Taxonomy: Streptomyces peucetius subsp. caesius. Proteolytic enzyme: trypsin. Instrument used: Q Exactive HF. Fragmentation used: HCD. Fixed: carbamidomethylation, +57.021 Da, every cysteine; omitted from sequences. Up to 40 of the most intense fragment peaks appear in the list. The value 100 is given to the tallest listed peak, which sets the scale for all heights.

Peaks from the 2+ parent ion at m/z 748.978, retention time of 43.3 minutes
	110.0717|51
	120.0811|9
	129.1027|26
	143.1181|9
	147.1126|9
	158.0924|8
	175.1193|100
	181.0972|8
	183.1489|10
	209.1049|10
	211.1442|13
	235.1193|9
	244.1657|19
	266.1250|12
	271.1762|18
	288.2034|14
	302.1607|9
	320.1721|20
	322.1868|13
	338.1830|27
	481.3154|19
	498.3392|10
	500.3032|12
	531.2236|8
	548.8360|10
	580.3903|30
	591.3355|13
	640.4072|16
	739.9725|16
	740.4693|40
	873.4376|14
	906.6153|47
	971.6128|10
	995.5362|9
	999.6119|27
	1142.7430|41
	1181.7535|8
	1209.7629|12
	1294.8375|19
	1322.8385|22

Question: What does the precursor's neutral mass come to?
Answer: 1495.941 Da = 2 × (m/z − 1.00728).

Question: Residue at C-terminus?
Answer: R, arginine.

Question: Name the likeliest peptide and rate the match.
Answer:
1. LSHPRPLVVPILR: very strong, 99%

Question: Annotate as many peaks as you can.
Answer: [(175.1193, "y1"), (288.2034, "y2"), (498.3392, "y4"), (906.6153, "y8"), (580.3903, "y10++"), (338.1830, "b3"), (591.3355, "b5"), (999.6119, "b9"), (500.3032, "b9++"), (548.8360, "b10++"), (1209.7629, "b11"), (1322.8385, "b12"), (158.0924, "y1-NH3"), (271.1762, "y2-NH3"), (481.3154, "y4-NH3"), (1142.7430, "y10-NH3"), (640.4072, "y11-NH3++"), (320.1721, "b3-H2O"), (971.6128, "a9"), (1181.7535, "a11"), (1294.8375, "a12"), (739.9725, "parent-H2O++"), (740.4693, "parent-NH3++"), (183.1489, "int. PL-CO"), (211.1442, "int. PL"), (235.1193, "int. HP"), (110.0717, "imm H")]

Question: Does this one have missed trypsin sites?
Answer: No site was missed.

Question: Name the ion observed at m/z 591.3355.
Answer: For m/z 591.3355, the assignment is b5: the first 5 residues (LSHPR), charge 1+.

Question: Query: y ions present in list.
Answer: y1, y2, y4, y8 and y10.

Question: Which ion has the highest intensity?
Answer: That's y1 at m/z 175.1193, in other words the last residue (R), charge 1+.